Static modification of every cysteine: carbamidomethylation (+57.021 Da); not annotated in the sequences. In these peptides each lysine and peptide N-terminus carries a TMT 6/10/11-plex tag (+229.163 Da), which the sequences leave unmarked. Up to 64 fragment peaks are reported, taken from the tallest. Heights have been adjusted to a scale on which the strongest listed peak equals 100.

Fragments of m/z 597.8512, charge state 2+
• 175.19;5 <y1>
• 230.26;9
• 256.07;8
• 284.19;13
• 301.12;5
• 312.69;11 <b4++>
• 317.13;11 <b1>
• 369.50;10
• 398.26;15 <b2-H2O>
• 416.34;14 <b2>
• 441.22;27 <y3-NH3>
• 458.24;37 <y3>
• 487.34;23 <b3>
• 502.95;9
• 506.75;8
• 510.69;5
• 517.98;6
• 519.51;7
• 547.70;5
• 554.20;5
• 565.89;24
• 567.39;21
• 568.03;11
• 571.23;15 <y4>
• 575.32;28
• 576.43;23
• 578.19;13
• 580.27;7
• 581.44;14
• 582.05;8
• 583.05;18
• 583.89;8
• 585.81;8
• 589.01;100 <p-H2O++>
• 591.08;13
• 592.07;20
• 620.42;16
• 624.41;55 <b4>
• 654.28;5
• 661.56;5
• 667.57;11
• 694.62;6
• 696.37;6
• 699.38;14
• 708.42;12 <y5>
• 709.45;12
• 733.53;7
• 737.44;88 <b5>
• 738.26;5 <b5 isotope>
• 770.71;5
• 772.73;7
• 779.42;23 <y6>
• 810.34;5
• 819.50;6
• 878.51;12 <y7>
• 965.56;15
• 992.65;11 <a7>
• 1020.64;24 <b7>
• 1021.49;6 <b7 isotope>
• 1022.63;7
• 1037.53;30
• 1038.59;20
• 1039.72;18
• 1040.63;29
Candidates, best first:
1. SVAHLPWR	99%
Precursor error: +0.5 ppm
Explained intensity: 48%
Bond coverage: 6 of 7
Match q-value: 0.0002
Measured neutral mass: 1193.688 Da

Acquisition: Source organism: Mus musculus. The sample: strain: NIH3T3; material: cell lysate; extract: biotinylated 20(S)-hydroxycholesterol probe pulldown; method: TMT6plex labelling, real-time search. Protein cleavage by trypsin. These are CID spectra. Low-resolution MS/MS; allow 0.5 m/z on fragment masses.